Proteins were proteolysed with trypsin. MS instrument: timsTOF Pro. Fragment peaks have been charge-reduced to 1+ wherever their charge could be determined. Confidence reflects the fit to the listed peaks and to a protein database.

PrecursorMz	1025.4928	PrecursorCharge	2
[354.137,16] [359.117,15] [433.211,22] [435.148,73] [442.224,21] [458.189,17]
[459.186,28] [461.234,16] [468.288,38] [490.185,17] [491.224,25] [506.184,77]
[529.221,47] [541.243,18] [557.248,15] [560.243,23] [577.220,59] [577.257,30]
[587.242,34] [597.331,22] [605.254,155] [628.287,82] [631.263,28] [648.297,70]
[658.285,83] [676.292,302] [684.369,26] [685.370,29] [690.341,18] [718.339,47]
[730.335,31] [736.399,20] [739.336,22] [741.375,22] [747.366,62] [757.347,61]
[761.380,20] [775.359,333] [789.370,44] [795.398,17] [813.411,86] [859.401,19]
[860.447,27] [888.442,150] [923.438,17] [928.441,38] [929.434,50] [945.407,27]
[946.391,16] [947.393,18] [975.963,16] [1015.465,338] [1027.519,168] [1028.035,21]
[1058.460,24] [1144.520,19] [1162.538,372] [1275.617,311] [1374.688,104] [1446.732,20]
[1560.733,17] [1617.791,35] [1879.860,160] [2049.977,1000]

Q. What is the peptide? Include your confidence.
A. VAFDGDAVLFSDESEHIAK (high, 99%)

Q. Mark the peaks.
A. {"354.137": "internal SEH", "359.117": "internal DGDA", "433.211": "b4", "435.148": "internal FDGD", "468.288": "y4", "577.257": "a6", "587.242": "b6-H2O", "597.331": "y5", "605.254": "b6", "648.297": "a7", "658.285": "b7-H2O", "676.292": "b7", "684.369": "y6", "747.366": "a8", "757.347": "b8-H2O", "775.359": "b8", "795.398": "y7-H2O", "813.411": "y7", "860.447": "a9", "888.442": "b9", "928.441": "y8", "975.963": "y18²⁺", "1015.465": "y9", "1144.520": "y10-H2O", "1162.538": "y10", "1275.617": "y11", "1374.688": "y12", "1560.733": "y14", "1617.791": "y15", "1879.860": "y17", "2049.977": "prec"}

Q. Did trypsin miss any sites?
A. No, none.

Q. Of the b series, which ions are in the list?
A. b4, b6, b7, b8 and b9.

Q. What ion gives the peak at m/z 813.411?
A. m/z 813.411: y7, the last 7 residues (ESEHIAK), charge 1+.

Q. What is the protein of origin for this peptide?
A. Cytosolic 5'-nucleotidase 1B (Nt5c1b, Q91YE9), residues 425 to 443.